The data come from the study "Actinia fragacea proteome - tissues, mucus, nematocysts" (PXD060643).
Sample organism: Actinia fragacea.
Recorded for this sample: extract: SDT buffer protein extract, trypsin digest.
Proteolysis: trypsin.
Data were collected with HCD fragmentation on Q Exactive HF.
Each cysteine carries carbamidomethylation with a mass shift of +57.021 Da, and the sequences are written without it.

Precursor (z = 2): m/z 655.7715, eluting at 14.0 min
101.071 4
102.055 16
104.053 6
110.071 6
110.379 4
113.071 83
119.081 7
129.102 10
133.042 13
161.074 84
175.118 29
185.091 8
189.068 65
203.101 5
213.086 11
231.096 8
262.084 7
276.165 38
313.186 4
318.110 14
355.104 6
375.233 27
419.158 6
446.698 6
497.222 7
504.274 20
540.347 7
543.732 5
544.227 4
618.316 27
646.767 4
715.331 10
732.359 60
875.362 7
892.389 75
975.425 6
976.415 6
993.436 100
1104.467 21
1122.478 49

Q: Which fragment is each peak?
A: {"y1": 175.118, "y2": 276.165, "y3": 375.233, "y4": 504.274, "y5": 618.316, "y6": 732.359, "y7": 892.389, "y7²⁺": 446.698, "y8": 993.436, "y8²⁺": 497.222, "y9": 1122.478, "b2": 189.068, "b3": 318.110, "b4": 419.158, "y6-NH3": 715.331, "y7-NH3": 875.362, "y8-H2O": 975.425, "y8-NH3": 976.415, "y9-H2O": 1104.467, "a2": 161.074, "prec-H2O²⁺": 646.767, "internal ET-CO": 203.101, "internal ET-H2O": 213.086, "internal ET": 231.096, "internal TC": 262.084, "immonium E": 102.055, "immonium M": 104.053, "immonium C(cam)": 133.042}

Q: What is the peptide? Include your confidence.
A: GMETCNNEVTR (prob. 90%)